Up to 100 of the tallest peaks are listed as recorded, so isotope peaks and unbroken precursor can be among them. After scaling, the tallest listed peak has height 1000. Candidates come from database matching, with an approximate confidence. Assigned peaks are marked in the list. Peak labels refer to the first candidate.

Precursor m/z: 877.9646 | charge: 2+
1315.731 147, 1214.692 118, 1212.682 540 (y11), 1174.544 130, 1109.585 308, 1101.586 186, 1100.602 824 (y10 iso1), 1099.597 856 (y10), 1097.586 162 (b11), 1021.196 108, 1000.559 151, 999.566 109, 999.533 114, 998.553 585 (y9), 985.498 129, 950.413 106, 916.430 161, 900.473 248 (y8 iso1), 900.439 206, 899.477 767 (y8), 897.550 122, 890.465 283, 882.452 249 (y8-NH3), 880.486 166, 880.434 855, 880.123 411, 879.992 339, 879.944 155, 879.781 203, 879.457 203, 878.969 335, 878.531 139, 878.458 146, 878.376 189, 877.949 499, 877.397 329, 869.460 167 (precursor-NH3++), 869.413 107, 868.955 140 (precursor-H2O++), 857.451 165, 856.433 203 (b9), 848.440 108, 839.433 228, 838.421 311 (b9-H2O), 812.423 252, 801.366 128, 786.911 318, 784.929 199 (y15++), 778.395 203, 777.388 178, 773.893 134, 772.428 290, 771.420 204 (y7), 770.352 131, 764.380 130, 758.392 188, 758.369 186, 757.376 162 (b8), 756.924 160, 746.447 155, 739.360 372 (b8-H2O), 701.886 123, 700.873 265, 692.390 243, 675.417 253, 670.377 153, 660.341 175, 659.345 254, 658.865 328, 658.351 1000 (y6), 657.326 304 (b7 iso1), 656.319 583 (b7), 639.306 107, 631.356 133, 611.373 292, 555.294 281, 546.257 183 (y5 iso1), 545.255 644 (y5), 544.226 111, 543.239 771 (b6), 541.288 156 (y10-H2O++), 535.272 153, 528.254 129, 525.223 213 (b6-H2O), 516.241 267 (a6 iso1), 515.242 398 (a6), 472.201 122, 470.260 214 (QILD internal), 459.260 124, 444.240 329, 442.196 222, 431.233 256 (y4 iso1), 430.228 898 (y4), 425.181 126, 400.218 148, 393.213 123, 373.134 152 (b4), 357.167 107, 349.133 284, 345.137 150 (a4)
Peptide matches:
* DAGEGLLTVQILDPEGK (confident, 99%)
Modified residues: none | Monoisotopic mass: 1753.9098 Da | Intensity explained: 47% | Cleavages seen: 10 of 16 | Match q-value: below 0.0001 | Species: Homo sapiens | Neutral mass: 1753.915 Da

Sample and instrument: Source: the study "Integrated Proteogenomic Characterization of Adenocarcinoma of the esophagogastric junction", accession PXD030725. The sample was prepared from Homo sapiens. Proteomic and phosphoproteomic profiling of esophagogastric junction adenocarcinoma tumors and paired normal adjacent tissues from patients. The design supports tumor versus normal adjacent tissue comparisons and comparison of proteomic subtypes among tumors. Recorded for this sample: material: esophagogastric junction tissue. Digested with trypsin. MS instrument: autoflex.